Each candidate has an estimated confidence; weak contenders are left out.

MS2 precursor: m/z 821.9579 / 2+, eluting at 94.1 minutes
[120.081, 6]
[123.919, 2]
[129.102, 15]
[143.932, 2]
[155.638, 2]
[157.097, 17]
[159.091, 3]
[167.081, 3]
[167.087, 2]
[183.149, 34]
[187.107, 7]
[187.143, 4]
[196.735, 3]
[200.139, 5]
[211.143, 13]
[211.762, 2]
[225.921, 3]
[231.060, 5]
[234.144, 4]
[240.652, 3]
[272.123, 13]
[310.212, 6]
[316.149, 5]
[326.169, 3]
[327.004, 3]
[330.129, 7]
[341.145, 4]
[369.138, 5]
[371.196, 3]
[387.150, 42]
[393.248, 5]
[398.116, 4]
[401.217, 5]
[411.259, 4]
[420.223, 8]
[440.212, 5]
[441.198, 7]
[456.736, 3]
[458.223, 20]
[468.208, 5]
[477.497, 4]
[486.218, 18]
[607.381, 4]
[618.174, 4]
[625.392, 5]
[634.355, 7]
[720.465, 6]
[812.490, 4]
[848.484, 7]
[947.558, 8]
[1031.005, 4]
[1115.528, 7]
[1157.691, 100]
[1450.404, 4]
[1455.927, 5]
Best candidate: GVDDVPIVTLTLWSK (confidence 0.99)
Modified residues: none
Formula: C76H123N17O23
Monoisotopic mass: 1641.8978 Da
Mass error: +2.1 ppm
Bonds covered: 9 of 14
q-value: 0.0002
From protein: Acriflavin resistance protein (THSYN_13850, A0A2K8U8Q5)
Taxon: Candidatus Thiodictyon
Observed mass: 1641.901 Da
Order not fixed by the main ion series: G1-V2, P6-I7, T9-L10, T11-L12, S14-K15
Fragment matches: 234.144 [y2], 420.223 [y3], 634.355 [y5], 848.484 [y7], 947.558 [y8], 1157.691 [y10], 157.097 [b2], 272.123 [b3], 387.150 [b4], 486.218 [b5], 369.138 [b4-H2O], 468.208 [b5-H2O], 129.102 [a2], 458.223 [a5], 183.149 [int. PI-CO], 211.143 [int. PI], 231.060 [int. DD], 310.212 [int. VPI], 330.129 [int. VDD], 401.217 [int. TLW], 411.259 [int. PIVT], 625.392 [int. PIVTLT], 159.091 [imm. W]

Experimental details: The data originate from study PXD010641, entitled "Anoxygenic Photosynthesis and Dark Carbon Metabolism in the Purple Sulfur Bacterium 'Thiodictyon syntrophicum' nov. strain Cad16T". The sample was sourced from Candidatus Thiodictyon syntrophicum str. Cad16. Conditions of this sample: strain: Cad16T; genome: GCA_002813775.1; material: cells from in situ dialysis bag culture; medium: autotrophic Pfennig's medium II; setting: Lake Cadagno chemocline, in situ. Digestion protease: trypsin. How were the spectra acquired? On Q Exactive, using HCD.